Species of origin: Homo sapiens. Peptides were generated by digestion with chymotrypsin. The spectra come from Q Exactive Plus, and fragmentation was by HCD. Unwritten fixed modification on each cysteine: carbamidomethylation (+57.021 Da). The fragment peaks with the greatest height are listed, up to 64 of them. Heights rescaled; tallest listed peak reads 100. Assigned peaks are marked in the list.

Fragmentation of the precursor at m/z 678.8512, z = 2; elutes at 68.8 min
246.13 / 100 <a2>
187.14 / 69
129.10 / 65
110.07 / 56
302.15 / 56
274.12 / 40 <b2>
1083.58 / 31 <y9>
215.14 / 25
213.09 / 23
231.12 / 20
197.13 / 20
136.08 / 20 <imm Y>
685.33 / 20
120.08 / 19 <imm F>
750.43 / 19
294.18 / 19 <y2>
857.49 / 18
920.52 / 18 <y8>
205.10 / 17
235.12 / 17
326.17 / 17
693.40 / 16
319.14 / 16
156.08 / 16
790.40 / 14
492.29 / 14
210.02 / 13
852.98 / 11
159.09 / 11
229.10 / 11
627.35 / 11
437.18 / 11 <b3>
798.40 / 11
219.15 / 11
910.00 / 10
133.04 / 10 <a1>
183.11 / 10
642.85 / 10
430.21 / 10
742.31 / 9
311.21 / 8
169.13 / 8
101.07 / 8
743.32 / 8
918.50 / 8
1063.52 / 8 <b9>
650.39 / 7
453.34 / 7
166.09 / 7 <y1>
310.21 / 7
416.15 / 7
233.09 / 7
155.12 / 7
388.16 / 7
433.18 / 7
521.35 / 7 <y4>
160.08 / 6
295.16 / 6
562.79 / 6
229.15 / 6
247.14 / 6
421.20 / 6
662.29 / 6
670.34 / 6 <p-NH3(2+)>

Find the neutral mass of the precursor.
Using (m/z − 1.00728) × 2, the mass is 1355.688 Da.

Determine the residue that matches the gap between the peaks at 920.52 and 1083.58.
With a residue mass of 163.06, tyrosine (Y) matches the gap of 163.06.

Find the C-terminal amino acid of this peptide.
F (phenylalanine).

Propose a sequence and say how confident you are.
CLYGNVEKVKF (confidence 0.99)

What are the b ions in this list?
b2, b3 and b9.

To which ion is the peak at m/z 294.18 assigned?
The signal at m/z 294.18 is annotated y2: the last 2 residues (KF), charge 1+.

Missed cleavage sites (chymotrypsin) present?
n = 2; after L2 and Y3.